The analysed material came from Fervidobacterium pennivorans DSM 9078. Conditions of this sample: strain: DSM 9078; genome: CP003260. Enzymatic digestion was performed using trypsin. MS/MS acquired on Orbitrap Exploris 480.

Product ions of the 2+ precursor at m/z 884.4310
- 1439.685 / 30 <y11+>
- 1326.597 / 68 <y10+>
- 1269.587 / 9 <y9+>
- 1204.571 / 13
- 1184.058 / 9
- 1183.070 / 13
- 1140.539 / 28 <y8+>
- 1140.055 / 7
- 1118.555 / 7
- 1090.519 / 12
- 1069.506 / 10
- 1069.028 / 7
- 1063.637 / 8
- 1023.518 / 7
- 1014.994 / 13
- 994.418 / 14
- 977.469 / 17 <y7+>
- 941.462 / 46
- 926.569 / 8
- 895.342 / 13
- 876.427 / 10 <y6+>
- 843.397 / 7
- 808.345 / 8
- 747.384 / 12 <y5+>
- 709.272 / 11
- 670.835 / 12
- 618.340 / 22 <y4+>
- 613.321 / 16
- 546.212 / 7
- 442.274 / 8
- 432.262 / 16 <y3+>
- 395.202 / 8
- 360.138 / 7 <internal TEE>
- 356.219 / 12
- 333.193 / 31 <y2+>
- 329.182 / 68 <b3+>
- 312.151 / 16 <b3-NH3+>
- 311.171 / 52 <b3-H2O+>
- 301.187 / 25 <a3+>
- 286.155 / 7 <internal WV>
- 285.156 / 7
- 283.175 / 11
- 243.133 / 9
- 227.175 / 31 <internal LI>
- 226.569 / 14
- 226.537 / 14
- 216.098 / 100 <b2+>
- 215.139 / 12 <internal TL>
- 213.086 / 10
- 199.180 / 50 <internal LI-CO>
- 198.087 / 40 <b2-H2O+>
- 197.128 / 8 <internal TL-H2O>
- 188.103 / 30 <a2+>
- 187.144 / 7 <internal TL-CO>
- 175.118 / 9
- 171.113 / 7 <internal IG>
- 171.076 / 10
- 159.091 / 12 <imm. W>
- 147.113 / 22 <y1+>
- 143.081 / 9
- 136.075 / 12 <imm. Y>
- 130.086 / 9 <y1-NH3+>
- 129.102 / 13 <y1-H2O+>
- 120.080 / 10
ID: NTLIGEYTEEWVWK - 0.99
Modified residues: none; Formula: C83H118N18O25; Bonds covered: 12 of 13; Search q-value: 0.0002; Source protein: Uncharacterized protein (Ferpe_1737, H9UE47); Order not fixed by the main ion series: N1-T2